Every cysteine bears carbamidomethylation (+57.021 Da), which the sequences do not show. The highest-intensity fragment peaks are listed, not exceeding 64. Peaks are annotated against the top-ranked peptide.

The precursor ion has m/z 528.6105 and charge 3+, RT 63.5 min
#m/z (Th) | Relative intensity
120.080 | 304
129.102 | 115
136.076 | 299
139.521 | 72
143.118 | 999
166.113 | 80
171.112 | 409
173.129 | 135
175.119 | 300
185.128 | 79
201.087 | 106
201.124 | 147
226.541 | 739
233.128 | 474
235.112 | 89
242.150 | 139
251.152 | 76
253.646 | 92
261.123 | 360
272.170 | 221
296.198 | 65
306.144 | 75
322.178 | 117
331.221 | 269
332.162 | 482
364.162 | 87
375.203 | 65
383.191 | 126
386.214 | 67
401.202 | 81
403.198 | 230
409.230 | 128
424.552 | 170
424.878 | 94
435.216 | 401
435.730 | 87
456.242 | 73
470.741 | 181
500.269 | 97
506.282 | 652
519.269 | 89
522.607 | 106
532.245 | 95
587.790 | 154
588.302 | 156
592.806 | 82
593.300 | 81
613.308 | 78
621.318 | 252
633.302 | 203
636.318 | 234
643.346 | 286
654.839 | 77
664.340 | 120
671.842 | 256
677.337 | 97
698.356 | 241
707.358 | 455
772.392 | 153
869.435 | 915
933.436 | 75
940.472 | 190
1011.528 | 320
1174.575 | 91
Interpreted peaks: 175.119 [y1], 331.221 [y2], 166.113 [y2^2+], 519.269 [y8^2+], 592.806 [y9^2+], 621.318 [y10^2+], 671.842 [y11^2+], 707.358 [y12^2+], 171.112 [b2], 242.150 [b3], 643.346 [y5-NH3], 322.178 [y5-NH3^2+], 772.392 [y6-NH3], 386.214 [y6-H2O^2+], 698.356 [y12-H2O^2+], 143.118 [a2], 522.607 [p-H2O^3+], 306.144 [internal TGF], 120.080 [Imm-F]
Call: GLATGFTFETLDRR (99%)
PTMs: none | Cleavages seen: 7 of 13 | Observed mass: 1582.810 Da | Order taken from the database: G1-L2, T7-D12

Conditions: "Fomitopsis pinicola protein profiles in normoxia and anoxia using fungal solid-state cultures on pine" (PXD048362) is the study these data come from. Species: Fomitopsis pinicola. Digestion was done with trypsin. MS instrument: Orbitrap Exploris 480.